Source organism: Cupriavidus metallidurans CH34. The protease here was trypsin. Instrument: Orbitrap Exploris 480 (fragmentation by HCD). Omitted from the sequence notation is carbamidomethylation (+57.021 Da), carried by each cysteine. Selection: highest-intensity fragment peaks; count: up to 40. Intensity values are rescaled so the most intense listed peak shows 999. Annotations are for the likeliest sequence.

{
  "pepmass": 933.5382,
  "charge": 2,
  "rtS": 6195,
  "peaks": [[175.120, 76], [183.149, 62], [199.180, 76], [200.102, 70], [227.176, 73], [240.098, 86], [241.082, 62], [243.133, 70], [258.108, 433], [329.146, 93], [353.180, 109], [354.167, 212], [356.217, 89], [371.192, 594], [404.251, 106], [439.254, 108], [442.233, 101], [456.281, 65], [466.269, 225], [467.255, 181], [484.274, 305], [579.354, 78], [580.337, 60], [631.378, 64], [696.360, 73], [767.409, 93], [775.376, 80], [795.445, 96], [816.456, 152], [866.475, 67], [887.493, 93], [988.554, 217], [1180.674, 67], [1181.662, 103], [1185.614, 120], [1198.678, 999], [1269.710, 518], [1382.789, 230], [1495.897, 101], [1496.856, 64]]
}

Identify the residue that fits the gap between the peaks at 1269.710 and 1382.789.
The two peaks differ by 113.079; this matches leucine or isoleucine (L/I), residue mass 113.084.

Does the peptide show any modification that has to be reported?
No reportable modification.

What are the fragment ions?
- y4+, 404.251
- y6+, 631.378
- y8+, 816.456
- y9+, 887.493
- y10+, 988.554
- y12+, 1198.678
- y13+, 1269.710
- y14+, 1382.789
- y15+, 1495.897
- b2+, 258.108
- b3+, 371.192
- b4+, 484.274
- y12-H2O+, 1180.674
- y12-NH3+, 1181.662
- b2-H2O+, 240.098
- b2-NH3+, 241.082
- b3-H2O+, 353.180
- b3-NH3+, 354.167
- b4-H2O+, 466.269
- b4-NH3+, 467.255
- b5-H2O+, 579.354
- b5-NH3+, 580.337
- a4+, 456.281
- internal-LL-CO, 199.180
- internal-LL, 227.176
- internal-EL, 243.133
- internal-ELL, 356.217

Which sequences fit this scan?
1) QELLIAPITAGQQVGTVK: 99%

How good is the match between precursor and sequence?
Error in ppm: -0.2 (calculated m/z 933.5384).

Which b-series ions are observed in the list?
b2, b3 and b4.

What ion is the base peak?
m/z 1198.678, ion y12+, the last 12 residues (PITAGQQVGTVK), charge 1+.

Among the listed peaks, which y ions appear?
y4, y6, y8, y9, y10, y12, y13, y14 and y15.